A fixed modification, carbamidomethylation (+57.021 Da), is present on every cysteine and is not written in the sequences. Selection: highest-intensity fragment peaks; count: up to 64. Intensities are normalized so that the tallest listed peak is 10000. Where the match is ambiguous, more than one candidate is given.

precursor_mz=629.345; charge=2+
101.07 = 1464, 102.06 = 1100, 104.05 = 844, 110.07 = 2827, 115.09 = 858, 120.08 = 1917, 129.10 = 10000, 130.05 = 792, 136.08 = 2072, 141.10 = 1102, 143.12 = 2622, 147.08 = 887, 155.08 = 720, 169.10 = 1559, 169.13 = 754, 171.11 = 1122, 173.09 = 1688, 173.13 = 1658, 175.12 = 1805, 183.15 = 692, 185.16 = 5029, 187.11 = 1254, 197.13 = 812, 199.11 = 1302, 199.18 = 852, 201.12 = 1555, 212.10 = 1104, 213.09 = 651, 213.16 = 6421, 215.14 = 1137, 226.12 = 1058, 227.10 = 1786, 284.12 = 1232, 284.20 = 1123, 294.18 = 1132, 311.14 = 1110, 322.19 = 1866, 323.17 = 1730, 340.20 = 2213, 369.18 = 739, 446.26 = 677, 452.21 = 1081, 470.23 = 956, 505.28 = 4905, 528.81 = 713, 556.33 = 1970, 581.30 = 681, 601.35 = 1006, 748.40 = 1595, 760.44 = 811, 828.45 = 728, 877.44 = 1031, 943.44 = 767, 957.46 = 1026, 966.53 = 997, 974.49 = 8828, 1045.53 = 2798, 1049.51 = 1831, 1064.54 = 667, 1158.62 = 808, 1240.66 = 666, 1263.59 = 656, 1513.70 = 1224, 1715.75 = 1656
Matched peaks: {"294.18": "y2 +KF", "505.28": "y4 +PN", "748.40": "y7 +GSV", "877.44": "y8 +E", "974.49": "y9 +P", "1045.53": "y10 +A", "1158.62": "y11 +L", "213.16": "b2 +VL", "284.20": "b3 +A", "957.46": "y9-NH3", "185.16": "a2", "284.12": "int. PEG", "340.20": "int. PNK", "470.23": "int. PEGSV", "102.06": "immonium E", "120.08": "immonium F"}
Hits:
#1 VLAPEGSVPNKF, secure, 99%
Molecular formula: C58H92N14O17
Theoretical neutral mass: 1256.6765 Da
Explained intensity: 39%
Cleavages seen: 7 of 11
Organism: Mus musculus
Stretches of unproven order: G6-V8, P9-N10, K11-F12

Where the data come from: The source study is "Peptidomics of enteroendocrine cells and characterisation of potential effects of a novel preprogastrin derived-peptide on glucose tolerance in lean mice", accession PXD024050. This sample is of Mus musculus origin. Note that the peptides were measured with no protease digestion. For these measurements the instrument was Q Exactive.